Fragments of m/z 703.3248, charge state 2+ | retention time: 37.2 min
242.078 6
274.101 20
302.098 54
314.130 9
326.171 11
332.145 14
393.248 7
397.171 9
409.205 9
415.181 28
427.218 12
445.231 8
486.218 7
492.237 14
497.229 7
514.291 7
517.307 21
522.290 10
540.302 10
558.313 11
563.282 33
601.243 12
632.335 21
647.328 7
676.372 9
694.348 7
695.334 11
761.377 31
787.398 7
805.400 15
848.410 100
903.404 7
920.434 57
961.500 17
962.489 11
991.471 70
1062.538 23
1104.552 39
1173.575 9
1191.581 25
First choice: [Carbamidomethyl]-DELADEIANSSGK
Match confidence: 65%
Also possible: none
Measured neutral mass: 1404.635 Da
Peak annotations: 274.101: a2, 302.098: b2, 397.171: b3-H2O, 415.181: b3, 486.218: b4, 492.237: y5, 563.282: y6, 601.243: b5, 676.372: y7, 787.398: y8-H2O, 805.400: y8, 903.404: y9-NH3, 920.434: y9, 991.471: y10, 1104.552: y11

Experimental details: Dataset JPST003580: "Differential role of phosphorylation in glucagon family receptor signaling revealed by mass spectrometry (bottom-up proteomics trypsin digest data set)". The sample originates from Homo sapiens. The study asks which C-terminal tail residues of glucagon-family class B1 GPCRs (GCGR, GIPR, GLP-1R) become phosphorylated after agonist stimulation. In this bottom-up dataset, HEK293-derived cells transiently expressing FLAG-tagged GCGR or GIPR were stimulated for 10 min with 1 µM native peptide agonist or DMSO vehicle. In a further GCGR experiment, cells were treated with a biotinylated agonist or antagonist and the receptor was enriched on streptavidin. Receptors were immunoprecipitated or enriched and digested with trypsin for phosphopeptide quantification. The sample: strain: FreeStyle 293-F; material: cells; treatment: glucagon (1-29); dose: 1 µM; time: 10 min. Cleavage enzyme: trypsin.